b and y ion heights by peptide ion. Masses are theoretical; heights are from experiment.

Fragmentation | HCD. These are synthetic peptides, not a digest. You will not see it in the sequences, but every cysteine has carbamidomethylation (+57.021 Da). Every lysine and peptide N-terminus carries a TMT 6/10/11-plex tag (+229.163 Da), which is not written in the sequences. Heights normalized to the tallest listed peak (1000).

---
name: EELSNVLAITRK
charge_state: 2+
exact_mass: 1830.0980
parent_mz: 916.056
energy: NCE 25
mass_to_charge: [359.2128, 376.2757, 488.2554, 601.3395, 633.4245, 672.4323, 688.3715, 728.4221, 736.9536, 746.5086, 802.4144, 817.5457, 901.4828, 930.6298, 1029.6982, 1085.6040, 1143.7411, 1198.6881, 1230.7732, 1343.8572, 1455.8369, 1472.8998]
RelativeIntensity: [480, 1000, 610, 470, 280, 340, 230, 320, 810, 230, 320, 350, 590, 370, 260, 310, 240, 260, 520, 480, 290, 250]
label: ["b1", "y1", "b2", "b3", "y3", "y10^2", "b4", "b11^2", "y11^2", "y4", "b5", "y5", "b6", "y6", "y7", "b8", "y8", "b9", "y9", "y10", "b11", "y11"]

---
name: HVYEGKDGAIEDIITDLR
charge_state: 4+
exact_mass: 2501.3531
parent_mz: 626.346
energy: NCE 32
mass_to_charge: [175.1190, 233.6524, 288.2030, 309.1845, 315.1841, 367.2291, 379.7054, 391.5658, 403.2299, 408.2161, 429.9081, 448.9153, 466.2975, 472.5943, 504.2776, 510.2890, 553.3032, 586.8450, 591.6455, 608.3326, 617.3617, 629.3608, 644.3585, 672.8693, 708.3878, 712.7177, 730.4457, 758.4034, 764.9298, 829.4511, 845.4727, 886.9646, 943.5067, 974.5153]
RelativeIntensity: [100, 20, 790, 60, 90, 150, 120, 60, 130, 40, 120, 610, 190, 640, 680, 110, 90, 80, 550, 50, 850, 80, 170, 170, 1000, 90, 160, 30, 260, 130, 290, 740, 140, 170]
label: ["y1", "b2^2", "y2", "y5^2", "b3^2", "b1", "b4^2", "b6^3", "y3", "b5^2", "b7^3", "b8^3", "b2", "b9^3", "y4", "b10^3", "b11^3", "b6^2", "b12^3", "y11^2", "y5", "b3", "b7^2", "b8^2", "b9^2", "y17^3", "y6", "b4", "b10^2", "b11^2", "y7", "b12^2", "b13^2", "y8"]

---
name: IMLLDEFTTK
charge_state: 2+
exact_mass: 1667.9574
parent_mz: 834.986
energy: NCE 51
mass_to_charge: [343.2543, 376.2757, 474.2948, 477.3234, 578.3711, 587.3788, 700.4629, 725.4395, 815.4898, 944.5324]
RelativeIntensity: [1000, 150, 620, 90, 40, 150, 30, 10, 110, 10]
label: ["b1", "y1", "b2", "y2", "y3", "b3", "b4", "y4", "b5", "b6"]

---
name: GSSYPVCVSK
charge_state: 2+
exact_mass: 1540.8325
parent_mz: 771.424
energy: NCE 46
mass_to_charge: [287.1917, 374.2237, 376.2757, 461.2557, 463.3078, 562.3762, 624.3190, 721.3718, 722.4068, 820.4402, 821.4752, 918.5280, 980.4709]
RelativeIntensity: [300, 530, 390, 1000, 390, 110, 610, 70, 180, 120, 70, 100, 40]
label: ["b1", "b2", "y1", "b3", "y2", "y3", "b4", "b5", "y4", "b6", "y5", "y6", "b7"]

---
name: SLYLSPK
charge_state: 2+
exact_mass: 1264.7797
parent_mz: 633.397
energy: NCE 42
mass_to_charge: [317.2022, 376.2757, 430.2863, 473.3285, 560.3605, 593.3496, 673.4446, 706.4337, 793.4657, 836.5079]
RelativeIntensity: [1000, 330, 710, 610, 150, 550, 60, 150, 60, 20]
label: ["b1", "y1", "b2", "y2", "y3", "b3", "y4", "b4", "b5", "y5"]

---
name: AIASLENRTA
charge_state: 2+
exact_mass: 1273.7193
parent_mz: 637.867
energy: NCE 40
mass_to_charge: [191.1026, 301.2073, 347.2037, 414.2914, 461.2467, 485.3285, 542.8193, 572.3605, 590.2892, 593.3431, 685.4446, 703.3734, 790.4053, 814.4872, 861.4424, 928.5301, 974.5266]
RelativeIntensity: [140, 1000, 100, 530, 700, 490, 200, 840, 50, 50, 370, 60, 180, 380, 250, 110, 220]
label: ["y2", "b1", "y3", "b2", "y4", "b3", "b8^2", "b4", "y5", "b9^2", "b5", "y6", "y7", "b6", "y8", "b7", "y9"]

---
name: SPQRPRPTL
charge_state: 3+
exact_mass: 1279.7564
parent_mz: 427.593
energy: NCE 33
mass_to_charge: [132.1019, 233.1496, 292.1818, 317.2022, 330.2024, 349.7110, 398.2374, 476.2879, 482.7880, 486.3035, 542.3136, 583.3562]
RelativeIntensity: [240, 80, 120, 720, 200, 720, 80, 120, 160, 40, 280, 1000]
label: ["y1", "y2", "y5^2", "b1", "y3", "b4^2", "b5^2", "b6^2", "y8^2", "y4", "b3", "y5"]

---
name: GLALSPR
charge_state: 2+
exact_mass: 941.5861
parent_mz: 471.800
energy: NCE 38
mass_to_charge: [175.1190, 272.1717, 287.1917, 359.2037, 400.2757, 471.3128, 543.3250, 584.3969, 656.4090, 671.4290]
RelativeIntensity: [600, 371, 271, 100, 343, 1000, 100, 514, 57, 400]
label: ["y1", "y2", "b1", "y3", "b2", "b3", "y5", "b4", "y6", "b5"]

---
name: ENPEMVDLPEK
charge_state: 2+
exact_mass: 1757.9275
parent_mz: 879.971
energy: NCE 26
mass_to_charge: [359.2128, 376.2757, 473.2557, 602.3711, 699.3511, 715.4551, 830.3915, 830.4821, 929.4600, 1044.4869, 1060.5909, 1157.5710, 1189.6335, 1286.6864, 1383.6664, 1400.7292]
RelativeIntensity: [300, 290, 540, 770, 170, 1000, 130, 170, 200, 1000, 110, 480, 30, 420, 160, 190]
label: ["b1", "y1", "b2", "y3", "b4", "y4", "b5", "y5", "b6", "b7", "y7", "b8", "y8", "y9", "b10", "y10"]